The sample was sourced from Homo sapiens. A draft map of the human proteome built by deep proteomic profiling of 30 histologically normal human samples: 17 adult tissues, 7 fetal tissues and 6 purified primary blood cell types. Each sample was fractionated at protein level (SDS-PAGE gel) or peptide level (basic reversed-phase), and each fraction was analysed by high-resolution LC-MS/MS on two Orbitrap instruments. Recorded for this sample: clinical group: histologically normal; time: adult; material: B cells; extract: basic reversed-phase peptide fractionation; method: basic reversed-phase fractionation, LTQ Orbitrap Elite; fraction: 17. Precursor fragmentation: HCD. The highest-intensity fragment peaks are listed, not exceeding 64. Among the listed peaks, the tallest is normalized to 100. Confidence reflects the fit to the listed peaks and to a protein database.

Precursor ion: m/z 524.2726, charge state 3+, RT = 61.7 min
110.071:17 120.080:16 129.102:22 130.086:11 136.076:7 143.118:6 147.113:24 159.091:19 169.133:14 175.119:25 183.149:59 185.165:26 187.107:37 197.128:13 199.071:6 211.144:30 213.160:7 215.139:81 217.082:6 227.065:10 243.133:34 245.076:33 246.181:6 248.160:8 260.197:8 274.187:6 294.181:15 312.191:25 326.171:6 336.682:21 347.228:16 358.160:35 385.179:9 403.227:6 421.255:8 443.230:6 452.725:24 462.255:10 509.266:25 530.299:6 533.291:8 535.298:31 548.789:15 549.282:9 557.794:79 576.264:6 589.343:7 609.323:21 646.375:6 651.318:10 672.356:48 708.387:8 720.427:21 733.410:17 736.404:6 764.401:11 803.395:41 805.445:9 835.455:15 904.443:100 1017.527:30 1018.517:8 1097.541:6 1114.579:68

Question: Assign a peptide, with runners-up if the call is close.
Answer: LEDVPLTMHNFVR (very high)

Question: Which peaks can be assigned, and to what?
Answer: 175.119 [y1]; 274.187 [y2]; 421.255 [y3]; 535.298 [y4]; 672.356 [y5]; 336.682 [y5²⁺]; 803.395 [y6]; 904.443 [y7]; 452.725 [y7²⁺]; 1017.527 [y8]; 509.266 [y8²⁺]; 1114.579 [y9]; 557.794 [y9²⁺]; 243.133 [b2]; 358.160 [b3]; 548.789 [y9-H2O²⁺]; 549.282 [y9-NH3²⁺]; 215.139 [a2]; 169.133 [internal-VP-CO]; 183.149 [internal-PL-CO]; 197.128 [internal-VP]; 211.144 [internal-PL]; 217.082 [internal-ED-CO]; 227.065 [internal-ED-H2O]; 245.076 [internal-ED]; 294.181 [internal-PLT-H2O]; 312.191 [internal-PLT]; 443.230 [internal-PLTM]; 110.071 [imm(H)]; 120.080 [imm(F)]

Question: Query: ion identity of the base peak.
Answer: The peak at m/z 904.443 is y7: the last 7 residues (TMHNFVR), charge 1+.